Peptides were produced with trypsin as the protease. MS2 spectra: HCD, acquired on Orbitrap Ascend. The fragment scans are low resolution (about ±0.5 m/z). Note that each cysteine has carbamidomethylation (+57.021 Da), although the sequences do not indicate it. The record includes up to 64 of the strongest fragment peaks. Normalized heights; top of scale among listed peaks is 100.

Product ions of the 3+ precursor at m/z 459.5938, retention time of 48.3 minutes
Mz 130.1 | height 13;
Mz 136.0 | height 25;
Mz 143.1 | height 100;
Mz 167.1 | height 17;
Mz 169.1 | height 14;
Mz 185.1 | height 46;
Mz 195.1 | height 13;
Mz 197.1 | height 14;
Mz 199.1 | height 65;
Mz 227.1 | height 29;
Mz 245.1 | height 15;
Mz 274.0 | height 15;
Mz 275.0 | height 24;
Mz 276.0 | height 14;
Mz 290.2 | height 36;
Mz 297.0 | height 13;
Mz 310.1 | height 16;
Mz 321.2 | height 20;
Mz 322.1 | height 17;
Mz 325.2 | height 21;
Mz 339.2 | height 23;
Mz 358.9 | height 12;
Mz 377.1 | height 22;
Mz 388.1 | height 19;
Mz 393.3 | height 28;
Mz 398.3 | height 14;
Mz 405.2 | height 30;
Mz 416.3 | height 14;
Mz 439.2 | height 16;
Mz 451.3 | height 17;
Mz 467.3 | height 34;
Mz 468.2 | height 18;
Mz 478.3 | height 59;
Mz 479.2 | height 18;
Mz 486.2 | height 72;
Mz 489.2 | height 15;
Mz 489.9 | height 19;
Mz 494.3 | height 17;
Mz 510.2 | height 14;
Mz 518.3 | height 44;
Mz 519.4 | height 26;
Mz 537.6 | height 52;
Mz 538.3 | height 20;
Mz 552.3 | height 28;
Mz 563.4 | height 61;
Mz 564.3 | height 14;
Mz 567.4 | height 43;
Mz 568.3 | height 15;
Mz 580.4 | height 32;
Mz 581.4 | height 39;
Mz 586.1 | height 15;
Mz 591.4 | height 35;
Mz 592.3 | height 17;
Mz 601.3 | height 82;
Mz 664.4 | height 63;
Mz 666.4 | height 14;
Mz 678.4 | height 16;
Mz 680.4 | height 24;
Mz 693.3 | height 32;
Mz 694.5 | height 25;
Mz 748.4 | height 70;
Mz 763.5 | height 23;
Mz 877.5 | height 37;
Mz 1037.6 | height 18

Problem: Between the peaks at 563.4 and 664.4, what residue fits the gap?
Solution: Between the peaks lies a gap of 101.0, matching threonine (T), for which the residue mass is 101.0.

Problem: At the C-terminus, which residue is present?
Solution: R (arginine).

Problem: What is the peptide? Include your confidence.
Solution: LIICNVTGIAHR[Label:13C(6)15N(4)] [very high, 99%]

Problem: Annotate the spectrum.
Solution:
185.1	y1
199.1	a2
227.1	b2
393.3	y3
439.2	y8^2
563.4	y5
564.3	y5 M+1
664.4	y6
763.5	y7
877.5	y8
1037.6	y9

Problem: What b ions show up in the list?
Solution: b2.

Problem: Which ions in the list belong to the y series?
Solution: y1, y3, y5, y6, y7, y8 and y9.